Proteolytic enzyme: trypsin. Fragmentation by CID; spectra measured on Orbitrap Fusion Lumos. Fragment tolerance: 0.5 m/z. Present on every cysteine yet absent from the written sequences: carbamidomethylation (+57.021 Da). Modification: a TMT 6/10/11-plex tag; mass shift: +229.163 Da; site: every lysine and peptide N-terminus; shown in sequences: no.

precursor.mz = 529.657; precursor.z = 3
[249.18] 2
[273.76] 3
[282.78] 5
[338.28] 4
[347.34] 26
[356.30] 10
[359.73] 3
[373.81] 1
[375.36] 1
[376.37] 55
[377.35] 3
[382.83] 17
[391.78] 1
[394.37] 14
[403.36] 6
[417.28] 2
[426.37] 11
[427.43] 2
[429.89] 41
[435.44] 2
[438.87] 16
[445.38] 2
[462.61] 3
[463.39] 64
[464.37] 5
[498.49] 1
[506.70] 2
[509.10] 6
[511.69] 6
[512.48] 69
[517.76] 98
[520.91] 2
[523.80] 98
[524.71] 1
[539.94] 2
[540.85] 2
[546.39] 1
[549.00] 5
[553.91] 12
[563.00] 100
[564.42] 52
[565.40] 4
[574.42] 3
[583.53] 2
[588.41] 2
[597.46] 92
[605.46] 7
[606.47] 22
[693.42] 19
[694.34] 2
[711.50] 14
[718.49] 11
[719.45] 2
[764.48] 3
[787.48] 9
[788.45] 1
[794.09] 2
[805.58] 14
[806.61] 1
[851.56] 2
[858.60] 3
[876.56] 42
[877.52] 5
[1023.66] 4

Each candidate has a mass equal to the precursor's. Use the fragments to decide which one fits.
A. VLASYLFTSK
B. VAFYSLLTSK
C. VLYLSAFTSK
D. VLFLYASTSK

Best fit: C
Matches among the b and y ions: 8 for A, 8 for B, 13 for C and 5 for D.

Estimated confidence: high
Peaks accounted for:
376.37	y1
463.39	y2
564.42	y3
282.78	y3^2
711.50	y4
356.30	y4^2
605.46	b3
718.49	b4
805.58	b5
403.36	b5^2
876.56	b6
438.87	b6^2
1023.66	b7
512.48	b7^2
563.00	b8^2
606.47	b9^2
445.38	y2-18
693.42	y4-18
764.48	y5-18
382.83	y5-18^2
851.56	y6-18
426.37	y6-18^2
787.48	b5-18
394.37	b5-18^2
858.60	b6-18
429.89	b6-18^2
553.91	b8-18^2
597.46	b9-18^2
523.80	precursor-18^3
377.35	y1 M+1
464.37	y2 M+1
565.40	y3 M+1
694.34	y4-18 M+1
719.45	b4 M+1
788.45	b5-18 M+1
806.61	b5 M+1
877.52	b6 M+1